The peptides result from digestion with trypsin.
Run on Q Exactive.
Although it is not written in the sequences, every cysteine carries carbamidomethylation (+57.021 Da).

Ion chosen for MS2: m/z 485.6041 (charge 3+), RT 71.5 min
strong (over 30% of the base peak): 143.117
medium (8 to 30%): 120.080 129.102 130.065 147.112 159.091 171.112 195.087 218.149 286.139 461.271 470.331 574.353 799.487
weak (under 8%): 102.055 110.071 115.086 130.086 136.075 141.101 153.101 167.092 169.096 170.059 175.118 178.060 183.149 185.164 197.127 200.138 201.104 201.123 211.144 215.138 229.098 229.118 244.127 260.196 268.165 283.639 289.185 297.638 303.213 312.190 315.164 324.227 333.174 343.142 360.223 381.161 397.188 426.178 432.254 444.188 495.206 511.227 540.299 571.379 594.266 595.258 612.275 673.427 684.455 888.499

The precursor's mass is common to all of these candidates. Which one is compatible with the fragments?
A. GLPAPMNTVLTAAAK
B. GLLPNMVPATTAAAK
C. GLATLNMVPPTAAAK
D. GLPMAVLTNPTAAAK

Answer: A
b and y ions matched in the spectrum: 9 for A, 6 for B, 6 for C and 7 for D.

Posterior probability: 99%
What each peak is: 143.117 a2+; 171.112 b2+; 574.353 y6+; 129.102 y1-H2O+; 461.271 y5+; 147.112 y1+; 218.149 y2+; 169.096 int PA; 201.123 y2-NH3+; 211.144 int LP; 343.142 int PMN; 141.101 int PA-CO; 201.104 int PM-CO; 360.223 y4+; 229.098 int PM; 153.101 b2-H2O+; 268.165 b3+; 244.127 int TAA; 289.185 y3+; 130.086 y1-NH3+; 397.188 int PAPM; 183.149 int LP-CO; 511.227 int PAPMN; 673.427 y7+; 612.275 int PAPMNT; 315.164 int NTV; 444.188 int PMNT; 200.138 y2-H2O+; 215.138 int LT; 197.127 int LT-H2O